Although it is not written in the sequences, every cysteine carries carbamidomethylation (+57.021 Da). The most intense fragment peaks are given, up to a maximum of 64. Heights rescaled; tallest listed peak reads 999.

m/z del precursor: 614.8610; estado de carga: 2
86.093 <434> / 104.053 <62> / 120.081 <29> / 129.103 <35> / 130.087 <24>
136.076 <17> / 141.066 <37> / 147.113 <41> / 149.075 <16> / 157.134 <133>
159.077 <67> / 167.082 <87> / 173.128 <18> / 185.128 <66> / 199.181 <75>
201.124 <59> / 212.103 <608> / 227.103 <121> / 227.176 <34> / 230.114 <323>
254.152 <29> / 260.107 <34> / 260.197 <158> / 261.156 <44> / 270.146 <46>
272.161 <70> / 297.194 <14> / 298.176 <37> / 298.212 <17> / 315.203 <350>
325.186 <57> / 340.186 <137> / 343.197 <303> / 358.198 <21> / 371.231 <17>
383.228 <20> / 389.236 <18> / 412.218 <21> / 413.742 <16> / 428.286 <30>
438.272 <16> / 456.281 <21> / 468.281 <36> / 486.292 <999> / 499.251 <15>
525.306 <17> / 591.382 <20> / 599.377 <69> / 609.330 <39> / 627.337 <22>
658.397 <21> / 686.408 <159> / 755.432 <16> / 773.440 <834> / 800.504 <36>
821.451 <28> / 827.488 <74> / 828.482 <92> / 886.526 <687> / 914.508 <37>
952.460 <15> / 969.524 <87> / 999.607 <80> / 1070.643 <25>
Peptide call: ASAIISSIPELK, 99%
Modifications: none
Elemental formula: C55H97N13O18
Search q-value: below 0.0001
Protein's organism: Sordaria macrospora
Stretches of unproven order: A1-S2
Fragment assignments: 129.103 (y1-H2O); 130.087 (y1-NH3); 141.066 (b2-H2O); 147.113 (y1); 157.134 (int(AI-CO)); 159.077 (b2); 173.128 (int(IS-CO)); 185.128 (int(AI)); 199.181 (int(II-CO)); 201.124 (int(IS)); 212.103 (b3-H2O); 227.103 (int(PE)); 227.176 (int(II)); 230.114 (b3); 254.152 (int(SAI-H2O)); 260.197 (y2); 272.161 (int(SAI)); 298.176 (int(SIP)); 298.212 (int(AII)); 315.203 (a4); 325.186 (b4-H2O); 340.186 (int(IPE)); 343.197 (b4); 371.231 (y3-H2O); 389.236 (y3); 428.286 (a5); 438.272 (b5-H2O); 456.281 (b5); 468.281 (y4-H2O); 486.292 (y4); 525.306 (b6-H2O); 599.377 (y5); 686.408 (y6); 755.432 (y7-H2O); 773.440 (y7); 886.526 (y8); 969.524 (b10); 999.607 (y9); 1070.643 (y10)

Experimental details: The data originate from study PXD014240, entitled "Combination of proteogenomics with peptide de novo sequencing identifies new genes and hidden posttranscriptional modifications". The specimen is from Sordaria macrospora. Sample conditions: strain: R19027 (wild type); genotype: wild type; genome: PRJNA391581; material: mycelium; time: 7 days; medium: BMM liquid medium; method: trypsin digestion, pH 8. Peptides were generated by digestion with trypsin.